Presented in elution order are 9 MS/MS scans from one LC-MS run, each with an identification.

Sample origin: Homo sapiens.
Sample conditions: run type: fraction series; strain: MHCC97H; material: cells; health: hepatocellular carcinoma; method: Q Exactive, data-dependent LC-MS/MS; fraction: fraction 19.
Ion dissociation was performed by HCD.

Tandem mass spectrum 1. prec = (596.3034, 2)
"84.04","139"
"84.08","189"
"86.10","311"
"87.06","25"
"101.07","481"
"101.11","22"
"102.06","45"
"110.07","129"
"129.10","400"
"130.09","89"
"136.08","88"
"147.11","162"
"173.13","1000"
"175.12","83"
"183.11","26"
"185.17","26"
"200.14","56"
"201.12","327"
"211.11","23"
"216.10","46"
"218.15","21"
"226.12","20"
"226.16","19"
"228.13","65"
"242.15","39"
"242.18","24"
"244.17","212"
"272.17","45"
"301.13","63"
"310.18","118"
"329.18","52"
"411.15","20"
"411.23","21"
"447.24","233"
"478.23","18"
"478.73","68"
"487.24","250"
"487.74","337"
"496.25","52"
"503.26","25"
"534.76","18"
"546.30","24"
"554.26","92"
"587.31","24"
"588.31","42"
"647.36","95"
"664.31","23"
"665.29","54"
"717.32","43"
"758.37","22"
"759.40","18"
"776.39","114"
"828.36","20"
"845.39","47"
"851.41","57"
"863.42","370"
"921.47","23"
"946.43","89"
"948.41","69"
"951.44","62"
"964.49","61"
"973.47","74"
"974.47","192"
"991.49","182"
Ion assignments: 147.11 y1 +K, 310.18 y2 +Y, 447.24 y3 +H, 546.30 y4 +V, 647.36 y5 +T, 776.39 y6 +E, 863.42 y7 +S, 991.49 y8 +Q, 496.25 y8 2+, 201.12 b2 +SL, 329.18 b3 +Q, 129.10 y1-H2O, 130.09 y1-NH3, 973.47 y8-H2O, 974.47 y8-NH3, 487.24 y8-H2O 2+, 487.74 y8-NH3 2+, 183.11 b2-H2O, 173.13 a2, 216.10 QS internal, 242.15 LQ internal, 301.13 HY internal, 84.04 imm(E-H2O), 84.08 imm(K-NH3), 86.10 imm(L/I), 101.07 imm(Q), 101.11 imm(K), 102.06 imm(E), 110.07 imm(H), 136.08 imm(Y)
Top hit: SLQSETVHYK [99%]

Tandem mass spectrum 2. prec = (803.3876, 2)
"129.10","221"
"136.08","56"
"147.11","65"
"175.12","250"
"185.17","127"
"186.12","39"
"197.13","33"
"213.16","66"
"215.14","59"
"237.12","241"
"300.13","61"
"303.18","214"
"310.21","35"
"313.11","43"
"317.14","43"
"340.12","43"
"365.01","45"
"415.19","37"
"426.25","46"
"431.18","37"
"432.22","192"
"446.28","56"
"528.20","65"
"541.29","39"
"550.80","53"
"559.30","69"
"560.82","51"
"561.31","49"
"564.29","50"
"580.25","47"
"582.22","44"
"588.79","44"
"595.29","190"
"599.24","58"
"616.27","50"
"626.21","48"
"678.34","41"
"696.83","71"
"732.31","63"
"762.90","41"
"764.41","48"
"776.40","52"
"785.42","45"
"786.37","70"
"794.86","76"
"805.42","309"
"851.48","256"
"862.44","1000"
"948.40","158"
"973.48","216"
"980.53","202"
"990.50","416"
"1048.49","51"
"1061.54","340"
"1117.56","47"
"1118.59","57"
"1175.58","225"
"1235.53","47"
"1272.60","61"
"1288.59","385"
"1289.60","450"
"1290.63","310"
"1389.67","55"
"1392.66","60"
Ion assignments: 175.12 y1 +R, 303.18 y2 +Q, 432.22 y3 +E, 595.29 y4 +Y, 805.42 y6 +PL, 862.44 y7 +G, 990.50 y8 +Q, 1061.54 y9 +A, 1175.58 y10 +N, 1289.60 y11 +N, 317.14 b3 +TSQ, 431.18 b4 +N, 616.27 b6 +NA, 415.19 y3-NH3, 973.48 y8-NH3, 1272.60 y11-NH3, 528.20 b5-NH3, 599.24 b6-NH3, 794.86 prec-NH3 2+, 300.13 NNA internal, 136.08 imm(Y)
Top hit: TSQNNAQGPLYEQR [99%]

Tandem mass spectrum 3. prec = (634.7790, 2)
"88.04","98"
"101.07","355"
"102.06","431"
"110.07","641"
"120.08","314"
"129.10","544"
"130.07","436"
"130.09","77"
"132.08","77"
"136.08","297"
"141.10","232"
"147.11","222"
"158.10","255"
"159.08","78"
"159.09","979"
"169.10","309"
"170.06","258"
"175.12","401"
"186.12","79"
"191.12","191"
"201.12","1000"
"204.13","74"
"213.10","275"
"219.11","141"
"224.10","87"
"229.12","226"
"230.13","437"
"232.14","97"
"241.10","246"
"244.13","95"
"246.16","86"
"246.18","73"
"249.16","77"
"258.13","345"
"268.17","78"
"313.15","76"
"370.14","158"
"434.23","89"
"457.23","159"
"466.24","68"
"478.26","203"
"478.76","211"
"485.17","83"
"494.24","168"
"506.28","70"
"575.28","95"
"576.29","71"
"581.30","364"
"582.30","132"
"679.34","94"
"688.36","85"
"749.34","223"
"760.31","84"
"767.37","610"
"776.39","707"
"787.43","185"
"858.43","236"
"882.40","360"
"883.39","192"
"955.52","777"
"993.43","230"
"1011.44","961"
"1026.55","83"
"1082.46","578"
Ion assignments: 175.12 y1 +R, 246.16 y2 +A, 434.23 y4 +TS, 581.30 y5 +F, 767.37 y7 +GE, 882.40 y8 +D, 1011.44 y9 +E, 1082.46 y10 +A, 258.13 b2 +WA, 749.34 y7-H2O, 993.43 y9-H2O, 230.13 a2, 88.04 imm(D), 102.06 imm(E), 120.08 imm(F), 159.09 imm(W)
Top hit: WAEDGEFTSAR [99%]

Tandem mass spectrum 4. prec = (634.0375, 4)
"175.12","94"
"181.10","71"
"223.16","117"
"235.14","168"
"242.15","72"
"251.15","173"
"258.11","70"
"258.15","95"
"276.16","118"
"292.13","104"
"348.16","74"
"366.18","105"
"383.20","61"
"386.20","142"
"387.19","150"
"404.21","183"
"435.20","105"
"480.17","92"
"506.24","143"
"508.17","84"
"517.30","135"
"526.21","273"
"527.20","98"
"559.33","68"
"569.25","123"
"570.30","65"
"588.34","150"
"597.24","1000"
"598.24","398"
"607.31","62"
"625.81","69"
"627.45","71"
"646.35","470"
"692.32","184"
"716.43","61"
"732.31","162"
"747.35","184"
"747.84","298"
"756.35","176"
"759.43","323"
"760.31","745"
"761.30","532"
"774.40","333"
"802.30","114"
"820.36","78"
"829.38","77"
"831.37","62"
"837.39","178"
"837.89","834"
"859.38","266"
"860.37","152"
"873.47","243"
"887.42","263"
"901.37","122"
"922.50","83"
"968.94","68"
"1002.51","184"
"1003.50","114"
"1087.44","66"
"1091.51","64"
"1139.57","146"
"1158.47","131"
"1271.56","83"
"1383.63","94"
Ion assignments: 276.16 y2 +EK, 404.21 y3 +Q, 517.30 y4 +I, 588.34 y5 +A, 774.40 y7 +GE, 873.47 y8 +V, 1002.51 y9 +E, 1139.57 y10 +H, 1383.63 y12 +N[Deamidated]E, 692.32 y12 2+, 756.35 y13 2+ +Q, 837.89 y14 2+ +Y, 887.42 y15 2+ +V, 968.94 y16 2+ +Y, 251.15 b2 +HI, 366.18 b3 +D, 526.21 b4 +C[Carbamidomethyl], 597.24 b5 +A, 760.31 b6 +Y, 859.38 b7 +V, 258.15 y2-H2O, 386.20 y3-H2O, 387.19 y3-NH3, 625.81 y11-H2O 2+, 747.35 y13-H2O 2+, 747.84 y13-NH3 2+, 829.38 y14-NH3 2+, 348.16 b3-H2O, 223.16 a2, 569.25 a5, 732.31 a6, 242.15 IQ internal, 258.11 QE internal, 292.13 YQ internal
Top hit: HIDC[Carbamidomethyl]AYVYQN[Deamidated]EHEVGEAIQEK [98%]

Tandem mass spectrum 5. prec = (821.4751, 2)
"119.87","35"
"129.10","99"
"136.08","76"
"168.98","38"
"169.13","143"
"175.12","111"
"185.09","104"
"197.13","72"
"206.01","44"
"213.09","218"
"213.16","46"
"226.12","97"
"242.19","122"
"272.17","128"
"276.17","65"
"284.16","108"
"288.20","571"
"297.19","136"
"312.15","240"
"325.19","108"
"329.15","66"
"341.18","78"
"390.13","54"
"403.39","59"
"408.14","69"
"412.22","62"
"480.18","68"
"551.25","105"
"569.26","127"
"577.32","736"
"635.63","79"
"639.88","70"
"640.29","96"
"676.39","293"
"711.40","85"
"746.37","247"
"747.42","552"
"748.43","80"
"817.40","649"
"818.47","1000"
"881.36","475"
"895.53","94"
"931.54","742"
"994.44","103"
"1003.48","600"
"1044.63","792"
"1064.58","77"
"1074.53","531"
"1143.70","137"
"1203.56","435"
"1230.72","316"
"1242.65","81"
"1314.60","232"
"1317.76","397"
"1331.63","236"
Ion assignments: 175.12 y1 +R, 272.17 y2 +P, 577.32 y5 +PAH, 676.39 y6 +V, 747.42 y7 +A, 818.47 y8 +A, 931.54 y9 +L, 1044.63 y10 +L, 1143.70 y11 +V, 1230.72 y12 +S, 1317.76 y13 +S, 226.12 b3 +AGP, 325.19 b4 +V, 412.22 b5 +S, 711.40 b8 +SVL, 895.53 b10 +LA, 748.43 y15-H2O 2+, 297.19 a4, 169.13 PV-CO internal, 197.13 PV internal, 213.16 VL internal, 284.16 PVS internal, 341.18 GPVS internal
Top hit: AGPVSSVLLAAVPAHPR [99%]

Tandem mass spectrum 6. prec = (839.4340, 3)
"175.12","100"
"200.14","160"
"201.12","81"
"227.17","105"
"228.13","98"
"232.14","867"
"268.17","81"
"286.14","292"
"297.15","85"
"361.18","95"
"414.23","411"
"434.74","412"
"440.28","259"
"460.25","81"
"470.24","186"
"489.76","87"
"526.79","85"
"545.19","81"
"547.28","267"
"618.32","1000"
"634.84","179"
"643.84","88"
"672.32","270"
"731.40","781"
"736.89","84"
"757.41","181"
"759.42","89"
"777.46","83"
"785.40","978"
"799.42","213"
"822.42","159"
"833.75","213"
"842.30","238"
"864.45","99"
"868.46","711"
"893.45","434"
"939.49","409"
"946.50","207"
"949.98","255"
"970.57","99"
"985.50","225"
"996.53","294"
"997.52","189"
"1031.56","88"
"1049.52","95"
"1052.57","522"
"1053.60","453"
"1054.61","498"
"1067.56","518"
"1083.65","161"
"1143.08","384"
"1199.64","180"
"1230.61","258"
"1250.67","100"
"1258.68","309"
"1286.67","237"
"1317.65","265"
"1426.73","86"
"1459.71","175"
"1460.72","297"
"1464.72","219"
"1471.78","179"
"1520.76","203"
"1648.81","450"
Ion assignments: 175.12 y1 +R, 232.14 y2 +G, 460.25 y4 +ID, 547.28 y5 +S, 618.32 y6 +A, 731.40 y7 +I, 868.46 y8 +H, 434.74 y8 2+, 996.53 y9 +Q, 1067.56 y10 +A, 1230.61 y11 +Y, 1317.65 y12 +S, 1464.72 y13 +F, 672.32 b5, 785.40 b6 +L, 939.49 b8 +PG, 470.24 b8 2+, 1052.57 b9 +L, 526.79 b9 2+, 1199.64 b10 +F, 1286.67 b11 +S, 643.84 b11 2+, 1520.76 b13 +YA, 1648.81 b14 +Q, 893.45 b15 2+ +H, 949.98 b16 2+ +I, 985.50 b17 2+ +A, 1143.08 b20 2+ +SID, 489.76 y9-H2O 2+, 864.45 b7-H2O, 634.84 b11-H2O 2+, 757.41 a6, 1258.68 a11, 833.75 prec-NH3 3+, 200.14 QV-CO internal, 201.12 SI internal, 228.13 QV internal, 268.17 LPG internal, 286.14 IDG internal
Top hit: RQVC[Carbamidomethyl]QLPGLFSYAQHIASIDGR [99%]

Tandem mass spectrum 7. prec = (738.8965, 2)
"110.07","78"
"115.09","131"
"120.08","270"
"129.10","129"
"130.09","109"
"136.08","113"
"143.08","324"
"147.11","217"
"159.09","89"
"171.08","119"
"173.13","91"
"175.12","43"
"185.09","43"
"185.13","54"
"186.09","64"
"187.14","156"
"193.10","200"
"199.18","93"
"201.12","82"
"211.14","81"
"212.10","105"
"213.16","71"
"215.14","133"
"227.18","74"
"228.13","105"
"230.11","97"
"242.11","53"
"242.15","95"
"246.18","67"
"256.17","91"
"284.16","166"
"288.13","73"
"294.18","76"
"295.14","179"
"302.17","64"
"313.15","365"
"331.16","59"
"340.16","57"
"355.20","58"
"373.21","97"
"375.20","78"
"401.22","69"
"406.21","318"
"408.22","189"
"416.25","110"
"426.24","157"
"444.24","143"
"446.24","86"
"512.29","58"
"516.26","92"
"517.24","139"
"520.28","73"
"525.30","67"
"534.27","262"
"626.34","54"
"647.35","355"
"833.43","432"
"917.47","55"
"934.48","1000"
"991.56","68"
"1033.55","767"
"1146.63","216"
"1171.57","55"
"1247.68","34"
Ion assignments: 147.11 y1 +K, 246.18 y2 +V, 406.21 y3 +C[Carbamidomethyl], 534.27 y4 +Q, 647.35 y5 +L, 833.43 y6 +W, 934.48 y7 +T, 1033.55 y8 +V, 1146.63 y9 +L, 1247.68 y10 +T, 143.08 b2 +AA, 230.11 b3 +S, 331.16 b4 +T, 444.24 b5 +L, 129.10 y1-H2O, 130.09 y1-NH3, 516.26 y4-H2O, 517.24 y4-NH3, 212.10 b3-H2O, 313.15 b4-H2O, 426.24 b5-H2O, 525.30 b6-H2O, 115.09 a2, 416.25 a5, 173.13 VT-CO internal, 187.14 TL-CO internal, 201.12 VT internal, 213.16 LV internal, 215.14 TL internal, 242.15 LQ internal, 284.16 STL-H2O internal, 288.13 TW internal, 302.17 STL internal, 373.21 ASTL internal, 401.22 TWL internal, 159.09 imm(W)
Top hit: AASTLVTWLQC[Carbamidomethyl]VK [99%]

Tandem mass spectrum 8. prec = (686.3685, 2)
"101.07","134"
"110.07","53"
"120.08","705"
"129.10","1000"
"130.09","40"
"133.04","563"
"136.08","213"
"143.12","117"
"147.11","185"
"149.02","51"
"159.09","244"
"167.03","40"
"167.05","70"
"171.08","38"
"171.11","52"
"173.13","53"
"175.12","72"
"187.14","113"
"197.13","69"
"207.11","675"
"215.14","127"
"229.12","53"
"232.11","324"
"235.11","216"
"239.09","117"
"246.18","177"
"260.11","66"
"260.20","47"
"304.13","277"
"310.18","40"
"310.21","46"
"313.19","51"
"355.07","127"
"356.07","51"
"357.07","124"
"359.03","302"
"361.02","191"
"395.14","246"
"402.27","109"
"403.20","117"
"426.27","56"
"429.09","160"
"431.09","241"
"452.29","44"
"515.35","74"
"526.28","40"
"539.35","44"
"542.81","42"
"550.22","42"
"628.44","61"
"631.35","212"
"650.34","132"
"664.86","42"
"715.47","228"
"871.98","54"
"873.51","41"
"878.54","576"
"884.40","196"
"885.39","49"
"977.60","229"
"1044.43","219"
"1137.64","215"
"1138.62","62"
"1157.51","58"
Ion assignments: 147.11 y1 +K, 246.18 y2 +V, 402.27 y4 +GV, 515.35 y5 +L, 628.44 y6 +I, 715.47 y7 +S, 878.54 y8 +Y, 977.60 y9 +V, 1137.64 y10 +C[Carbamidomethyl], 235.11 b2 +SF, 395.14 b3 +C[Carbamidomethyl], 129.10 y1-H2O, 130.09 y1-NH3, 207.11 a2, 120.08 imm(F), 133.04 imm(C(cam)), 136.08 imm(Y)
Top hit: SFC[Carbamidomethyl]VYSILGVVK [99%]

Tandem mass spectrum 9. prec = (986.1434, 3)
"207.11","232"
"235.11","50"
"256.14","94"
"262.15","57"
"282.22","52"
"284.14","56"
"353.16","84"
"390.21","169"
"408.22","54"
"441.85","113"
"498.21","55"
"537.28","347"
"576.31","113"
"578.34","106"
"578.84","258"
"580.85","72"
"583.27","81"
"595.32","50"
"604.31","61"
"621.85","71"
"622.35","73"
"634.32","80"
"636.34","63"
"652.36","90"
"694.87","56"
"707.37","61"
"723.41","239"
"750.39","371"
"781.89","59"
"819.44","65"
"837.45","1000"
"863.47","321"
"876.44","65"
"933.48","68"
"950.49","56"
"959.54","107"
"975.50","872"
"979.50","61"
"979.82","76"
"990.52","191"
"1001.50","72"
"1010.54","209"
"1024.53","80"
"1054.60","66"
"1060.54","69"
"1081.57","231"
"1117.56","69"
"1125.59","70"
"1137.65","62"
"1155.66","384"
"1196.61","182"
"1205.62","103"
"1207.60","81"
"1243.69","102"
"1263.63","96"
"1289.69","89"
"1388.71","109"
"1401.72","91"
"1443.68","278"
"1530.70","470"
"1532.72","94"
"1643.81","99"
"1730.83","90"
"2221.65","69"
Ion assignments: 262.15 y2 +SR, 390.21 y3 +Q, 537.28 y4 +F, 636.34 y5 +V, 750.39 y6 +N, 863.47 y7 +L, 1010.54 y8 +F, 1081.57 y9 +A, 1196.61 y10 +D, 1443.68 y12 +SC[Carbamidomethyl], 1530.70 y13 +S, 1643.81 y14 +I, 1730.83 y15 +S
Top hit: [Acetyl]-M[Oxidation]LIVADGANPWSISSC[Carbamidomethyl]DAFLNVFQSR [90%]